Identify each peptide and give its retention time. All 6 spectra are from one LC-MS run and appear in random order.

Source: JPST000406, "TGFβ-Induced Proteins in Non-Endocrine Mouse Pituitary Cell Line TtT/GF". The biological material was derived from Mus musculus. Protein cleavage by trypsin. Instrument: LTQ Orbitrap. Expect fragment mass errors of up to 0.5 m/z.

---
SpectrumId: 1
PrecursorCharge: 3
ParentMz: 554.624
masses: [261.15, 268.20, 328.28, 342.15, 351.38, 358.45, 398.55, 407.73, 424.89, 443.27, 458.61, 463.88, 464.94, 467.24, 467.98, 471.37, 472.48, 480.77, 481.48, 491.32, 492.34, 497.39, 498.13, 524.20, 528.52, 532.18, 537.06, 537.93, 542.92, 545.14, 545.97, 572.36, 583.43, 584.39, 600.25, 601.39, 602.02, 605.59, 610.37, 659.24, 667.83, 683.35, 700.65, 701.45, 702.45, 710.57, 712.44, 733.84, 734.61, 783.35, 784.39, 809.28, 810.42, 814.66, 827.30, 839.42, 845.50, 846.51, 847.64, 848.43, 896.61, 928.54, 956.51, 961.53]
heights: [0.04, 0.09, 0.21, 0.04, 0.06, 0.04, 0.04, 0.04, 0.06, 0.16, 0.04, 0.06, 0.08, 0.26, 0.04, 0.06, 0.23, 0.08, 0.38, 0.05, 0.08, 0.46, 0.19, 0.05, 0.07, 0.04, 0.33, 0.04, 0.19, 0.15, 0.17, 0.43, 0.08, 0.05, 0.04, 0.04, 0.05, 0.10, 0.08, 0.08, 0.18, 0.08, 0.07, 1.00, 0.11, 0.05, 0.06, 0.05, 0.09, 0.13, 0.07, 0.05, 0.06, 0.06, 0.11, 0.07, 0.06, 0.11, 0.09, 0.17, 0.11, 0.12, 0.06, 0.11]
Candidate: K[Label:13C(6)]AGTQIENIEEDFR[Label:13C(6)] (99%)
Explained peaks: y5 at 701.45 | y4 at 572.36 | b9(2+) at 481.48 | b10-18(2+) at 537.06 | b9-18(2+) at 472.48 | y2 at 328.28 | b12(2+) at 667.83 | b10(2+) at 545.97 | b8 at 848.43 | y3 at 443.27 | y7 at 928.54 | y5 isotope at 702.45 | b9 at 961.53 | b6 at 605.59 | b7 at 734.61 | y5-18 at 683.35 | b11(2+) at 610.37 | y7(2+) at 464.94 | b5 at 492.34 | y11(2+) at 700.65 | b8(2+) at 424.89
Eluted at 47.4 min

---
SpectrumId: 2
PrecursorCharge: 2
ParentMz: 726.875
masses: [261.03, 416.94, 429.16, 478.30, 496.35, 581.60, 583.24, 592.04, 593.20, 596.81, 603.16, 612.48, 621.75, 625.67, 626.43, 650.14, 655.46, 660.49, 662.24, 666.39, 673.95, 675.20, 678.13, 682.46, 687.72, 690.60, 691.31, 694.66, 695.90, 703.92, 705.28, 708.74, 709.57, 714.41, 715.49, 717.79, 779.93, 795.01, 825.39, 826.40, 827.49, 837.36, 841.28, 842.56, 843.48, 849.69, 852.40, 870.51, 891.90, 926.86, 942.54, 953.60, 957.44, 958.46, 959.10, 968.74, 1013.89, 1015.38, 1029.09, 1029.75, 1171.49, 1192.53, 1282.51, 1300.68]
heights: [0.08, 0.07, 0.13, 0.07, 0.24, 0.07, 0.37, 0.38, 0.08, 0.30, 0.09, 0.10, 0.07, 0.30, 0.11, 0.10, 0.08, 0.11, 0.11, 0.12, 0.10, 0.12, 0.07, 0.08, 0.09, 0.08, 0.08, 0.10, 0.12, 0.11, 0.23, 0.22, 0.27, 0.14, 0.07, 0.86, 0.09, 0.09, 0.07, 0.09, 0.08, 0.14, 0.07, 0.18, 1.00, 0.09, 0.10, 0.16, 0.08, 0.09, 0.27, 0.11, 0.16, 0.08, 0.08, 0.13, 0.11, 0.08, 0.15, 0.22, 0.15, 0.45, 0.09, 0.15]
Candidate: LFYSVLM[Oxidation]SDVEK[Label:13C(6)] (99%)
Explained peaks: y7 at 843.48 | p-18(2+) at 717.79 | y10 at 1192.53 | y5 at 583.24 | y10(2+) at 596.81 | y8 at 942.54 | y4 at 496.35 | y9 at 1029.75 | b7 at 870.51 | b8 at 957.44 | b11 at 1300.68 | b10 at 1171.49 | b7-18 at 852.40 | y7-17 at 826.40 | b11-18 at 1282.51 | b8 isotope at 958.46 | b2 at 261.03 | y4-18 at 478.30 | y7-18 at 825.39
Eluted at 76.2 min

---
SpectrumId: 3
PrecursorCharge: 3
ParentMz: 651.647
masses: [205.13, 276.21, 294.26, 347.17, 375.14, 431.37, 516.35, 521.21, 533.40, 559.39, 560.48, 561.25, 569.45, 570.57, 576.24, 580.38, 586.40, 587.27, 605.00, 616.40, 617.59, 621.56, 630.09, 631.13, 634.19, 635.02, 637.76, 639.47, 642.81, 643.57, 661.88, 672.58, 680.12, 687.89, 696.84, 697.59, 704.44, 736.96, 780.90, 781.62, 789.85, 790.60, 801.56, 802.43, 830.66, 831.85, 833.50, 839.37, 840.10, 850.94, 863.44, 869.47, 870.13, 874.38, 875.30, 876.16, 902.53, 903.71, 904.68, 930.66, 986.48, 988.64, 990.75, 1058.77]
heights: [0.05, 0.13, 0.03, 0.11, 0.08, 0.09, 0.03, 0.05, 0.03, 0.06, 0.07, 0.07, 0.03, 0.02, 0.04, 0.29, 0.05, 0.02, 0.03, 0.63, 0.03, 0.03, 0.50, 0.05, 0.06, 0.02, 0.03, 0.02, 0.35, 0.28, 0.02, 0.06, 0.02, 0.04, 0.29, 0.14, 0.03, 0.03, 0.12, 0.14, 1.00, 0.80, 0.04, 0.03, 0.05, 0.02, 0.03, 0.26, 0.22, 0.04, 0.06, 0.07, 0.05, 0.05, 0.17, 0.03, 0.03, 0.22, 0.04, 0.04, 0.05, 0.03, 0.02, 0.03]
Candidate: FGAVWTGDNTAEWDHLK[Label:13C(6)] (99%)
Explained peaks: y13(2+) at 789.85 | b12-18(2+) at 616.40 | y12(2+) at 696.84 | y14(2+) at 839.37 | y16(2+) at 903.71 | y15(2+) at 875.30 | b3 at 276.21 | y13-18(2+) at 780.90 | a4 at 347.17 | y11(3+) at 431.37 | b4 at 375.14 | b5 at 561.25 | b2 at 205.13 | y6 at 833.50 | y5 at 704.44
Eluted at 59.6 min

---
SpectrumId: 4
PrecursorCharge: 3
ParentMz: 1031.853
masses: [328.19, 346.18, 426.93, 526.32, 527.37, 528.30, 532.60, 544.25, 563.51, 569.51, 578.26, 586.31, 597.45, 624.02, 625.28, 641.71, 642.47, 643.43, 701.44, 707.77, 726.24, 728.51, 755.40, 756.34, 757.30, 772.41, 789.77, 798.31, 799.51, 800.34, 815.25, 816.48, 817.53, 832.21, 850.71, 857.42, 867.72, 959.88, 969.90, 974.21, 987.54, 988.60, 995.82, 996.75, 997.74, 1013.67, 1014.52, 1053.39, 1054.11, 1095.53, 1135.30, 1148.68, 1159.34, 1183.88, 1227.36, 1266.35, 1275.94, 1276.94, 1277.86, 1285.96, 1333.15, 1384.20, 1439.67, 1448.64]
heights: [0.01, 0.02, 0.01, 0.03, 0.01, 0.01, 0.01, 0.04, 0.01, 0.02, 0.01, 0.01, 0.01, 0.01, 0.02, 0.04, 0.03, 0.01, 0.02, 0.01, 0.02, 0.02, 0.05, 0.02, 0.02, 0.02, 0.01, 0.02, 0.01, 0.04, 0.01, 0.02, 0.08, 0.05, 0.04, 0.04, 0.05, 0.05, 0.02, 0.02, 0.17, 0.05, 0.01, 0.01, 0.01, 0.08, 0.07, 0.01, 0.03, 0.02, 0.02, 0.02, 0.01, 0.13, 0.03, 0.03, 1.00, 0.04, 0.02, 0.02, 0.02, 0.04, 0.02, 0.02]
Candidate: VVETDPSPYC[Carbamidomethyl]IVAPDTVIHC[Carbamidomethyl]EGEPIK[Label:13C(6)]R[Label:13C(6)] (99%)
Explained peaks: y22(2+) at 1275.94 | y20(2+) at 1183.88 | y14(2+) at 832.21 | y15(2+) at 867.72 | b5 at 544.25 | b5-18 at 526.32 | y21(2+) at 1227.36 | y19(3+) at 757.30 | y12(2+) at 726.24 | b5-18 isotope at 527.37
Eluted at 55.3 min

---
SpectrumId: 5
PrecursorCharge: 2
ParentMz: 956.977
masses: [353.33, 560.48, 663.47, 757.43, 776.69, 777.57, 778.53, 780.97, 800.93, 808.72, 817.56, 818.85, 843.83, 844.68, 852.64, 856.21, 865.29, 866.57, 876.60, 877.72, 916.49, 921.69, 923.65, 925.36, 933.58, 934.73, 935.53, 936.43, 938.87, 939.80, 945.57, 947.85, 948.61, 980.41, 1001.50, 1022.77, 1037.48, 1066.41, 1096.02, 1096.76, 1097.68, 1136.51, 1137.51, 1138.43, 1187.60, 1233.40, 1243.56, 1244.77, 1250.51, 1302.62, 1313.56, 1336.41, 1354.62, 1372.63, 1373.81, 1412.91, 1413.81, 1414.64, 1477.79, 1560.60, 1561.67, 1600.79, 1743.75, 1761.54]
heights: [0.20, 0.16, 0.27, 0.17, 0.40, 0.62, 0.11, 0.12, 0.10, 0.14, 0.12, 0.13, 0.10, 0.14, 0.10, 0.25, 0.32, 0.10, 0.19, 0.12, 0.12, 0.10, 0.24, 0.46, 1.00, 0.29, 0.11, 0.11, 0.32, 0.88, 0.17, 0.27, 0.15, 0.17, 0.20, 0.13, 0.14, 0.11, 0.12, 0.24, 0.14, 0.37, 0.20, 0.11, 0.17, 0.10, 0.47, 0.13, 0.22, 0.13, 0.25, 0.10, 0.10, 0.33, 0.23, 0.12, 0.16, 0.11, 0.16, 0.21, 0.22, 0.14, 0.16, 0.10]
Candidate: IAQDLEM[Oxidation]YGVNYFSIK[Label:13C(6)] (99%)
Explained peaks: y8 at 933.58 | y6 at 777.57 | y10 at 1243.56 | b10 at 1136.51 | y11 at 1372.63 | y14(2+) at 865.29 | y8 isotope at 934.73 | y5 at 663.47 | p-18(2+) at 947.85 | y9 at 1096.76 | y11 isotope at 1373.81 | b13 isotope at 1561.67 | b11 at 1250.51 | b13 at 1560.60 | y3 at 353.33 | b10 isotope at 1137.51 | y7 at 876.60 | b8 at 980.41 | b12 at 1413.81 | b15-17 at 1743.75 | y9 isotope at 1097.68 | b9 at 1037.48 | y13 at 1600.79 | b7 at 817.56 | y7 isotope at 877.72 | y8-17 at 916.49 | b12 isotope at 1414.64 | y6 isotope at 778.53 | y11-18 at 1354.62 | y13(2+) at 800.93
Eluted at 80.5 min

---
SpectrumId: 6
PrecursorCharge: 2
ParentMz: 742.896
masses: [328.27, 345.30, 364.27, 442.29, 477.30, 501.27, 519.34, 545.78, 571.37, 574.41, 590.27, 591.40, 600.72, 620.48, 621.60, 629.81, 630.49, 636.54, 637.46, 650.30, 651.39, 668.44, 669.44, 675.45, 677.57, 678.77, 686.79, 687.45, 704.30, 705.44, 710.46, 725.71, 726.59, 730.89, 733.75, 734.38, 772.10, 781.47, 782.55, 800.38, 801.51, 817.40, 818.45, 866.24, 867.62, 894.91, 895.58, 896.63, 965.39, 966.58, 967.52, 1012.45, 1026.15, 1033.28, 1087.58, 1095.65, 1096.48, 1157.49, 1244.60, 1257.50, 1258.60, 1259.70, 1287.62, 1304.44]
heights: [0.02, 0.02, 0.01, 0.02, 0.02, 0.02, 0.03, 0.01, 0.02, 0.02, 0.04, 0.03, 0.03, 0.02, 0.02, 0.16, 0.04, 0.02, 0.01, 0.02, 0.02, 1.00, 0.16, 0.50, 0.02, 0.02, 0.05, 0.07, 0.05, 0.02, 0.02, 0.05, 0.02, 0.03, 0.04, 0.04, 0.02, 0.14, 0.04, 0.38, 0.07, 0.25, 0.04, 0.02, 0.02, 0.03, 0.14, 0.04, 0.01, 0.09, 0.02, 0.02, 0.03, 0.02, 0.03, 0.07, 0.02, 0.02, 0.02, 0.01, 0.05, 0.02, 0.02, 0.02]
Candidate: LLYEANLPENFR[Label:13C(6)] (99%)
Explained peaks: y5 at 668.44 | b7-17 at 800.38 | b7 at 817.40 | y5 isotope at 669.44 | y10(2+) at 629.81 | y7 at 895.58 | y6 at 781.47 | y8 at 966.58 | b7-17 isotope at 801.51 | b6-17 at 687.45 | y9 at 1095.65 | b6 at 704.30 | y10 at 1258.60 | b7 isotope at 818.45 | y6 isotope at 782.55 | b5 at 590.27 | b4 at 519.34 | y4 at 571.37 | y5-17 at 651.39 | y9 isotope at 1096.48 | y10 isotope at 1259.70 | b10 at 1157.49 | y2 at 328.27 | y8 isotope at 967.52 | b6 isotope at 705.44
Eluted at 59.1 min